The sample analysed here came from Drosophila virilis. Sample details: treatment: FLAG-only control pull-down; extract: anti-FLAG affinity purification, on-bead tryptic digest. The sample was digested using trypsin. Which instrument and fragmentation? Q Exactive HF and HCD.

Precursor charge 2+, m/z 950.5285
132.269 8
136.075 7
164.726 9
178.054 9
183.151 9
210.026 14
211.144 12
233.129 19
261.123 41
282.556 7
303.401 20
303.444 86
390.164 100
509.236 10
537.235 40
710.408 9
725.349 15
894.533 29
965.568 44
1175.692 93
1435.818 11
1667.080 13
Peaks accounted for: y6 at 725.35 | b6 at 710.41 | b8 +AL at 894.53 | b9 +A at 965.57 | b11 +PI at 1175.69 | b13 +PY at 1435.82 | internal PYE at 390.16 | internal PYEF at 537.24 | immonium Y at 136.08
Best hit: KLEEPIALAPIPYEFVA (prob. 0.90)
PTMs: none
Theoretical neutral mass: 1899.0394 Da
Precursor mass error: +1.6 ppm
Explained intensity: 57%
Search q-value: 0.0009
Organism: Drosophila virilis
Measured neutral mass: 1899.042 Da
Order not shown by the fragments: K1-I6, A7-L8, P10-I11, P12-Y13, E14-A17